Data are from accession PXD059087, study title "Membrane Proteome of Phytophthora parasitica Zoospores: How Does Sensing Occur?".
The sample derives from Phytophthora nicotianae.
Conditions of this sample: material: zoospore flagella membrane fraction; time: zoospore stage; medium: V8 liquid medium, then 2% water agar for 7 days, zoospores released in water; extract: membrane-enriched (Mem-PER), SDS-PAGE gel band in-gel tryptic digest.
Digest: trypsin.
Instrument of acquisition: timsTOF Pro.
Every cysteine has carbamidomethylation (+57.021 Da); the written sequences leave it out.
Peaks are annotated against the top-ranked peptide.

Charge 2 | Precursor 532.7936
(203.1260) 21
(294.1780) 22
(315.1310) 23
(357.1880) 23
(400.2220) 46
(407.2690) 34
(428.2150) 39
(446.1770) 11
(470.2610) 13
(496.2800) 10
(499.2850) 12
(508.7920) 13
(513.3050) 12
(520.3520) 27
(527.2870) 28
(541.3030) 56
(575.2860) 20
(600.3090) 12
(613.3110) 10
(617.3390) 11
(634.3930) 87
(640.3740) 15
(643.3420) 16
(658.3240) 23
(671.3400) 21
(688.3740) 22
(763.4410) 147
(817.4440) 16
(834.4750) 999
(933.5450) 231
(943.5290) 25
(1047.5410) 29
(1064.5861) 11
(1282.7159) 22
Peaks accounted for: y2+ = 294.18, y3+ = 407.27, y4+ = 520.35, y5+ = 634.39, y6+ = 763.44, y7+ = 834.48, y8+ = 933.55, b6+ = 658.32, y7-NH3+ = 817.44, parent+ = 1064.59, int. AEN = 315.13, int. AENI = 428.22, int. ENIL = 470.26
Top hit: MVAENILFK
Probability: 99%
Not ruled out: none in contention
PTMs: none; Mass error: -0.9 ppm; Intensity explained: 79%; Cleavages seen: 7 of 8; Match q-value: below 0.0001; Neutral mass: 1063.573 Da